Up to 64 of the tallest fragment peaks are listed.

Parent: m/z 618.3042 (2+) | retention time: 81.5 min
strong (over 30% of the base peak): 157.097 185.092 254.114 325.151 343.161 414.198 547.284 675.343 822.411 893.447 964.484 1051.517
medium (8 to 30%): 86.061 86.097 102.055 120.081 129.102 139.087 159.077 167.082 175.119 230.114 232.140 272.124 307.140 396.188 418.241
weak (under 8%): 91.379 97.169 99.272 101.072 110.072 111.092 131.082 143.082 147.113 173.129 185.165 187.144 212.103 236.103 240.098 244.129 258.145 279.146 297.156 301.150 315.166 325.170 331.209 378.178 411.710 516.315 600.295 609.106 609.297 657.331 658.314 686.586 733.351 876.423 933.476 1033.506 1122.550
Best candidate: [Acetyl]-AASAAFQESVGR - 85%
Modifications: acetylation on the N-terminus; Share of listed intensity explained: 85%; Backbone bonds with an ion: 11 of 11; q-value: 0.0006; Protein: Tubulin-specific chaperone D (Tbcd, Q9VQ78); Position in protein: 503-514; Protein's organism: Drosophila melanogaster; Precursor neutral mass: 1234.594 Da; Order taken from the database: none
Peak labels:
m/z 86.061: a1+
m/z 101.072: Q immonium
m/z 102.055: E immonium
m/z 120.081: F immonium
m/z 131.082: internal AS-CO
m/z 143.082: internal AA
m/z 157.097: a2+
m/z 159.077: internal AS
m/z 167.082: b2-H2O+
m/z 175.119: y1+
m/z 185.092: b2+
m/z 212.103: internal ASA-H2O
m/z 230.114: internal ASA
m/z 232.140: y2+
m/z 244.129: a3+
m/z 254.114: b3-H2O+
m/z 272.124: b3+
m/z 301.150: internal ASAA
m/z 315.166: a4+
m/z 325.151: b4-H2O+
m/z 331.209: y3+
m/z 343.161: b4+
m/z 396.188: b5-H2O+
m/z 411.710: y7++
m/z 414.198: b5+
m/z 418.241: y4+
m/z 547.284: y5+
m/z 609.297: precursor-H2O++
m/z 657.331: y6-H2O+
m/z 658.314: y6-NH3+
m/z 675.343: y6+
m/z 822.411: y7+
m/z 876.423: y8-NH3+
m/z 893.447: y8+
m/z 964.484: y9+
m/z 1033.506: y10-H2O+
m/z 1051.517: y10+
m/z 1122.550: y11+

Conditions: Source organism: Drosophila melanogaster. Experimental condition: strain: S2R+; material: cells; genotype: control knockdown (lacZ dsRNA). The digesting enzyme was trypsin. Instrument = Q Exactive Plus; fragmentation = HCD.